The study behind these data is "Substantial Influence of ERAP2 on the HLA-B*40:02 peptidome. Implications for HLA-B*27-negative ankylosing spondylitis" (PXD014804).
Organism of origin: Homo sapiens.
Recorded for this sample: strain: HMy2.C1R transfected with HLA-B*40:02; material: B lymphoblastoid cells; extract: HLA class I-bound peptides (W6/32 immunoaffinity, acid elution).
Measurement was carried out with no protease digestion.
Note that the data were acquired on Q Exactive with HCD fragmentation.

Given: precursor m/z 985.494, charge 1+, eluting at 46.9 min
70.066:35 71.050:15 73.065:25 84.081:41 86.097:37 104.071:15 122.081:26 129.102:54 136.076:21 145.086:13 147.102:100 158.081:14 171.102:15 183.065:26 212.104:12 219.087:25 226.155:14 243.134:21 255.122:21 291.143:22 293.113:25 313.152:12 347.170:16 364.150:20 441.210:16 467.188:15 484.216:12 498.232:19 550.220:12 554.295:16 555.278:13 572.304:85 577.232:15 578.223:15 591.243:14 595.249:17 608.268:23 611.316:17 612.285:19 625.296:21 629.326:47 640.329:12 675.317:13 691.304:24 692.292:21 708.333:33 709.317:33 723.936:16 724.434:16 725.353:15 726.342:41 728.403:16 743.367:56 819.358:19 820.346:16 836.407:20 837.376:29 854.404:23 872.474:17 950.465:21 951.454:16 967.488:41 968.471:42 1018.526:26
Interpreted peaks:
572.30  y5
629.33  y6 +G
743.37  y7 +N
243.13  b2 +LE
625.30  b6
726.34  b7 +T
854.40  b8 +Q
554.30  y5-H2O
555.28  y5-NH3
611.32  y6-H2O
725.35  y7-H2O
608.27  b6-NH3
708.33  b7-H2O
709.32  b7-NH3
837.38  b8-NH3
967.49  precursor-H2O
968.47  precursor-NH3
212.10  PN internal
313.15  PNT internal
441.21  PNTQ internal
70.07  imm. P
86.10  imm. L/I
Sequence: LENGPNTQL
Confidence: confident
Modified residues: none | Intensity explained: 43% | Bonds covered: 6 of 8 | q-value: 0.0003 | Protein: Ribosome-binding protein 1 (RRBP1, Q9P2E9) | Stretches of unproven order: L1-E2, P5-N6